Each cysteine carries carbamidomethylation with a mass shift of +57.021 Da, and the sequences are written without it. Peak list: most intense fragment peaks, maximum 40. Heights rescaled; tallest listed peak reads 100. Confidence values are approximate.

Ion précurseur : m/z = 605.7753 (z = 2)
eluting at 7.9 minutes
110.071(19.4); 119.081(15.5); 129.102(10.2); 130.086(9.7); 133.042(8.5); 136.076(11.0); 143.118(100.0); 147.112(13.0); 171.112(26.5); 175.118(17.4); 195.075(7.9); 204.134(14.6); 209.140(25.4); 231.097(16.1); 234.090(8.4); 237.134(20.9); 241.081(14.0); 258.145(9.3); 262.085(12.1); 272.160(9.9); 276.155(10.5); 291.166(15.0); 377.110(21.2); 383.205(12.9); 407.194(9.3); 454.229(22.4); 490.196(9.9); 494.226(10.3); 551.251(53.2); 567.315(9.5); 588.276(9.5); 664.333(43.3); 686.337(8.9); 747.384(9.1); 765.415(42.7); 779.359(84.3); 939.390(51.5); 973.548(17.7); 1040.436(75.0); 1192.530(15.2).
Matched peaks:
* 147.112 = y1+
* 276.155 = y2+
* 407.194 = y3+
* 494.226 = y4+
* 551.251 = y5+
* 664.333 = y6+
* 779.359 = y7+
* 939.390 = y8+
* 1040.436 = y9+
* 171.112 = b2+
* 272.160 = b3+
* 129.102 = y1-H2O+
* 130.086 = y1-NH3+
* 258.145 = y2-H2O+
* 143.118 = a2+
* 234.090 = internal TC-CO
* 262.085 = internal TC
* 377.110 = internal TCD
* 490.196 = internal ITCD
* 133.042 = imm. C(cam)
First choice: GITCDIGSMEK
Estimated confidence: high
Modifications: only the fixed ones; Backbone bonds with an ion: 9 of 10; Observed mass: 1209.536 Da; Order not fixed by the main ion series: G1-I2

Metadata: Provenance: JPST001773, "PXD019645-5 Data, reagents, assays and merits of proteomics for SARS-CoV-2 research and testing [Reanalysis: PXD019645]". The peptides result from digestion with trypsin. Data acquired on Orbitrap Fusion Lumos.